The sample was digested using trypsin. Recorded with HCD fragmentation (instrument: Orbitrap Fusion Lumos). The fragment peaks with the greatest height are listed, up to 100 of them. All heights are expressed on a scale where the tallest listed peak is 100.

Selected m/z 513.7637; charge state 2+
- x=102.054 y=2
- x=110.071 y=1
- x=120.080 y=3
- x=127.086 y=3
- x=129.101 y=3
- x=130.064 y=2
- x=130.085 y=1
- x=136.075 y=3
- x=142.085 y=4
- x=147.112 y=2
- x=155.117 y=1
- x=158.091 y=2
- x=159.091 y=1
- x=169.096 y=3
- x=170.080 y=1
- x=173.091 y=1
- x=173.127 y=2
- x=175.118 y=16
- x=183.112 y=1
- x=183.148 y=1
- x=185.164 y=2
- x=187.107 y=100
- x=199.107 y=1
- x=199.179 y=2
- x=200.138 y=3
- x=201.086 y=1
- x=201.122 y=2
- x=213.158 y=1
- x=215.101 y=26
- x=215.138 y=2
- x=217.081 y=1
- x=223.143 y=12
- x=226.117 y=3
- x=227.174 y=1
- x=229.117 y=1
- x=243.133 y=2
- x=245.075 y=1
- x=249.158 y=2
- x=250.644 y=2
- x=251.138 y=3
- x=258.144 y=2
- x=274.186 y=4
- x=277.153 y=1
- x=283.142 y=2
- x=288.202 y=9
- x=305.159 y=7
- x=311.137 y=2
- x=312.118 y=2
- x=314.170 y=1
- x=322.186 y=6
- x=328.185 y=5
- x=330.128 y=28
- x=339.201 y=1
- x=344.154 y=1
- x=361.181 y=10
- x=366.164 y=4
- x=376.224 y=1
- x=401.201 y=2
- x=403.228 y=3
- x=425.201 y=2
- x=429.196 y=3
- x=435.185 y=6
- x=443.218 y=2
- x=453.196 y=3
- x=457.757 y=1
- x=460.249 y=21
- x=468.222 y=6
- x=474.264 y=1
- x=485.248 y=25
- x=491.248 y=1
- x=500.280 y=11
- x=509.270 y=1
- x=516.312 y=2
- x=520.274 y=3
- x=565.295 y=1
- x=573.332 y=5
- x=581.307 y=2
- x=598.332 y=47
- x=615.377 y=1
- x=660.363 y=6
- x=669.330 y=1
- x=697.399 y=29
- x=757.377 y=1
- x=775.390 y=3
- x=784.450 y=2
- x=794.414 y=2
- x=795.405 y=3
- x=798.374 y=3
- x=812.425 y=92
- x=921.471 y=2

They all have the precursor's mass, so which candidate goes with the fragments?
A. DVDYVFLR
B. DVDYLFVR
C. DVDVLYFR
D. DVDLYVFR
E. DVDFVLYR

Option C. Looking at matched b and y ions, we get 6 for A, 6 for B, 9 for C, 7 for D and 5 for E.

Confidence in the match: very high
What each peak is: 187.107 [a2], 812.425 [y6], 598.332 [y4], 697.399 [y5], 330.128 [b3], 215.101 [b2], 485.248 [y3], 175.118 [y1], 305.159 [y2-NH3], 468.222 [y3-NH3], 322.186 [y2], 328.185 [DVL internal], 136.075 [Imm-Y], 429.196 [b4], 795.405 [y6-NH3], 120.080 [Imm-F], 283.142 [YF-CO internal], 158.091 [y1-NH3], 249.158 [LY-CO internal], 401.201 [a4], 581.307 [y4-NH3], 185.164 [VL-CO internal], 312.118 [b3-H2O], 794.414 [y6-H2O], 311.137 [YF internal], 314.170 [VDV internal], 491.248 [DVLY internal], 277.153 [LY internal], 213.158 [VL internal], 376.224 [VLY internal]